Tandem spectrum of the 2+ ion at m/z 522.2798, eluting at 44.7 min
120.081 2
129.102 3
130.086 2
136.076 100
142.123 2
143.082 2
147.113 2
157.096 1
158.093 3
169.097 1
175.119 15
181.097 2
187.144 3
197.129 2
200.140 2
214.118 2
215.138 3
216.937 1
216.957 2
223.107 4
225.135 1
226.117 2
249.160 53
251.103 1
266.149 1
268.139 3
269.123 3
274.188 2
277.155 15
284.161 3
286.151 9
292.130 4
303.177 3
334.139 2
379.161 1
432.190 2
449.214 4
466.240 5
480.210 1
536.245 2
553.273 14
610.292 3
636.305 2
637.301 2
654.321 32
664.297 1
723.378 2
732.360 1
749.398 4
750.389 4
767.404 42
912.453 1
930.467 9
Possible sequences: {"LYLTSYQR": "99%"}
Mods: none
Monoisotopic mass: 1042.5447 Da
Precursor mass error: +0.3 ppm
Bond coverage: 7 of 7
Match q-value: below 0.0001
From protein: Thymidylate synthase (thyA, B4F2G6)
What each peak is: immonium Y at 136.08; y1-NH3 at 158.09; y1 at 175.12; int(LT-CO) at 187.14; int(LT-H2O) at 197.13; int(LT) at 215.14; int(SY-CO) at 223.11; a2 at 249.16; int(SY) at 251.10; b2 at 277.16; y2-NH3 at 286.15; int(YQ) at 292.13; y2 at 303.18; int(SYQ) at 379.16; y3-NH3 at 449.21; y3 at 466.24; int(TSYQ) at 480.21; y4-NH3 at 536.25; y4 at 553.27; y5-H2O at 636.31; y5 at 654.32; b6-H2O at 723.38; y6-H2O at 749.40; y6 at 767.40; y7-H2O at 912.45; y7 at 930.47

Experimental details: The study covers Candida albicans and Proteus mirabilis HI4320. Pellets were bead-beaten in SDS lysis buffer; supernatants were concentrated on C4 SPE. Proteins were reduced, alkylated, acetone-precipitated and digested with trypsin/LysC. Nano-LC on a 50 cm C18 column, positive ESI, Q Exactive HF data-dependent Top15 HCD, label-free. Sample conditions: strain: HI4320; medium: KBM cell culture medium; treatment: none (unconditioned medium); time: 5 h. Proteolysis: trypsin. The mass spectrometer was Q Exactive HF.